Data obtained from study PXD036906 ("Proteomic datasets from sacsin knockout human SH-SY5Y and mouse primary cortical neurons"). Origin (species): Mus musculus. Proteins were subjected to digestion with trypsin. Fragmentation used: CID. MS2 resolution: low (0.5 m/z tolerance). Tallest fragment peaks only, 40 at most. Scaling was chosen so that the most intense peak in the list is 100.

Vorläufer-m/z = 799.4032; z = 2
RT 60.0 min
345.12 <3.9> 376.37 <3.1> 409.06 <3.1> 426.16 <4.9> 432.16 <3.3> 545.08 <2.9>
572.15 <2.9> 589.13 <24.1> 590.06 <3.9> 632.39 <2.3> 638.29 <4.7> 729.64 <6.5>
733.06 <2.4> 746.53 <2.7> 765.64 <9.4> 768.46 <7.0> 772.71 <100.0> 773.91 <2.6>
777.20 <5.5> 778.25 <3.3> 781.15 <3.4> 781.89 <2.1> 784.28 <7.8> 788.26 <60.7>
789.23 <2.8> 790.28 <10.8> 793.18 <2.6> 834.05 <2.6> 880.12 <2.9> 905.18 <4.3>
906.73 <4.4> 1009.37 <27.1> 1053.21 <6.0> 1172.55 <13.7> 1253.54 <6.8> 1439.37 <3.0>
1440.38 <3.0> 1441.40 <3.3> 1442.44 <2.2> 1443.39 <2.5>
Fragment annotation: 426.16: y4; 589.13: y5 +Y; 1253.54: y11; 345.12: b1 +[+229.1629]-D; 432.16: b2 +S; 632.39: b4 +LS; 1009.37: b7 +TFE; 1172.55: b8 +Y; 409.06: y4-NH3; 572.15: y5-NH3; 790.28: prec-H2O 2+; 590.06: y5 isotope
Peptide call: [+229.1629]-DSLSTFEYPGPR
Confidence: 0.99
Modified residues: a TMT 6/10/11-plex tag on the N-terminus; Chemical formula: C69[13C]4H109N16[15N]O23; Monoisotopic mass: 1596.7987 Da; Bond coverage: 5 of 11; Organism: Mus musculus; Precursor neutral mass: 1596.792 Da